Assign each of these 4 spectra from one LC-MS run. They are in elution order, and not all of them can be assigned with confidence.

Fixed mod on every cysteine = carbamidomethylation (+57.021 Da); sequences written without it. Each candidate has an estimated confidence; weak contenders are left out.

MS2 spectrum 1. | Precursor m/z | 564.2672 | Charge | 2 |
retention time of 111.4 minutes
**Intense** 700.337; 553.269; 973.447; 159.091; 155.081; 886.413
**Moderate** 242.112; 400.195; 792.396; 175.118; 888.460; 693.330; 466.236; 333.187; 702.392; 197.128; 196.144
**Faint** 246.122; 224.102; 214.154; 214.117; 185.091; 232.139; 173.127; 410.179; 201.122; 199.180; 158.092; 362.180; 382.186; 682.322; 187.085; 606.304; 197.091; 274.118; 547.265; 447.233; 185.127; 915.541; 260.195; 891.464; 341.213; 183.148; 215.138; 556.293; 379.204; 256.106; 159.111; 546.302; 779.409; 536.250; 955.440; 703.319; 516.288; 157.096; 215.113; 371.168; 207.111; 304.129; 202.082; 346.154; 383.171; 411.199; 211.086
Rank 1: none found

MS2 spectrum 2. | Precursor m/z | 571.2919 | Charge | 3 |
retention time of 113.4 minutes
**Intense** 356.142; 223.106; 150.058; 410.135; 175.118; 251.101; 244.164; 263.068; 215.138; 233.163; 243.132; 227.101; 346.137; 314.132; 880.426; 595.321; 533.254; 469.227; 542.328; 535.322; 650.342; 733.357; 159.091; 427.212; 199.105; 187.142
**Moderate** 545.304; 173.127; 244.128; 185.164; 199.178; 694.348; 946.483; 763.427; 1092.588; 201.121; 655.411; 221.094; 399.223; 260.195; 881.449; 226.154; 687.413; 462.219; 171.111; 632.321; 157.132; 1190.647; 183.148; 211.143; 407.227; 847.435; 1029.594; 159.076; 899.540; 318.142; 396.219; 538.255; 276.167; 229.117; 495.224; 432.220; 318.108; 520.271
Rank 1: unknown

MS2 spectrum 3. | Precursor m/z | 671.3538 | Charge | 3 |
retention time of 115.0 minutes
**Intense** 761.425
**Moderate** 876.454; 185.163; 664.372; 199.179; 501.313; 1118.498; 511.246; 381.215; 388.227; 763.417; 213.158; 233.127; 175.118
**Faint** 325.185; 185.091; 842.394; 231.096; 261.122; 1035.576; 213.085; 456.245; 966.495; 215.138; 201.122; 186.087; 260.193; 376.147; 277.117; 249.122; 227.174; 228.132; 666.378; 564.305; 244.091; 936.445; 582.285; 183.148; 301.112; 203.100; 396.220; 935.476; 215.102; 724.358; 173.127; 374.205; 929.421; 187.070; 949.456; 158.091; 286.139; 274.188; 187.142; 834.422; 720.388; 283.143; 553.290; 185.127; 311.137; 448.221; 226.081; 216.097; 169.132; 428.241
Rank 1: unknown

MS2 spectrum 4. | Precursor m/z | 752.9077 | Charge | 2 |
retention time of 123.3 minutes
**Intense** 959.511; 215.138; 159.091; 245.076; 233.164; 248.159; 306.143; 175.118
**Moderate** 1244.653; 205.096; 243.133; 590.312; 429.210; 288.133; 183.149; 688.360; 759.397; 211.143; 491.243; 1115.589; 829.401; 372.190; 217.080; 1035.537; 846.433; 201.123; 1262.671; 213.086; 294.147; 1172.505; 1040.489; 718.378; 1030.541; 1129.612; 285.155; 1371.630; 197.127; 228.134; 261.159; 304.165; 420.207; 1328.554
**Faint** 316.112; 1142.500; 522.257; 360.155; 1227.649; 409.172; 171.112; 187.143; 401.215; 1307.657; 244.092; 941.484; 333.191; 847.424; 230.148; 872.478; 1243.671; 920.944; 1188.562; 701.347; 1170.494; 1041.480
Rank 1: ELFGVLQQVAGDTK [strong]
Monoisotopic mass: 1503.7933 Da
Intensity explained: 38%
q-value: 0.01
Peak labels:
- 215.138: a2
- 228.134: int(VAG)
- 230.148: y2-18
- 243.133: b2
- 244.092: int(AGD)
- 248.159: y2
- 304.165: int(FGV)
- 372.190: b3-18
- 420.207: y4
- 429.210: b4-18
- 491.243: y5
- 590.312: y6
- 701.347: y7-17
- 829.401: y8-17
- 846.433: y8
- 959.511: y9
- 1244.653: y12-18
- 1262.671: y12

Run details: Digest: trypsin. Instrument = Q Exactive.